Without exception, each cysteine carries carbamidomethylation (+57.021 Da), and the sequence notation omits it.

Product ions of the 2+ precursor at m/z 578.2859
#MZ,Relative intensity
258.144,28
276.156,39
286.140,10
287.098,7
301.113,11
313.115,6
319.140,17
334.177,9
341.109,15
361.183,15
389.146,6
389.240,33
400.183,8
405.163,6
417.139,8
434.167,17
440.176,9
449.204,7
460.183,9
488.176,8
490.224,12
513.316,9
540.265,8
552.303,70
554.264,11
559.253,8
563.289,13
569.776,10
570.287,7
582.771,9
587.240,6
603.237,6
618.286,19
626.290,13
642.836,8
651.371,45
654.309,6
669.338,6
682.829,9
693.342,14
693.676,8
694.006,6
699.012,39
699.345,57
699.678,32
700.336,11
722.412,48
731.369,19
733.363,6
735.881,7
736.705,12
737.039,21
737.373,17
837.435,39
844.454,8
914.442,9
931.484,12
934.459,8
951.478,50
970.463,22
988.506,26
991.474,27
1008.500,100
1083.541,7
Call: FGNDAVYIEK
Certainty: 99%
Modifications: none | Formula: C53H78N12O17 | Precursor error: -3.1 ppm | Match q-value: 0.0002 | Taxon: Myxococcus xanthus | Specificity: one end was not made by the enzyme | Residues the ladder does not order: E9-K10
Annotation: 276.16 y_2, 389.24 y_3, 552.30 y_4, 651.37 y_5, 722.41 y_6, 837.44 y_7, 951.48 y_8, 1008.50 y_9, 319.14 b_3, 434.17 b_4, 258.14 y_2-H2O, 934.46 y_8-NH3, 991.47 y_9-NH3, 417.14 b_4-NH3, 488.18 b_5-NH3, 587.24 b_6-NH3, 569.78 precursor-NH3²⁺, 286.14 int(DAV), 287.10 int(GND), 301.11 int(NDA), 334.18 int(AVY), 400.18 int(NDAV), 449.20 int(DAVY)

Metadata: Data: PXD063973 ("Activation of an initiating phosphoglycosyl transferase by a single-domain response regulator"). This one is from Myxococcus xanthus DK 1622. Recorded for this sample: strain: DK1622 background; material: cells. Digestion: trypsin. The spectra come from Orbitrap Exploris 480, and fragmentation was by HCD.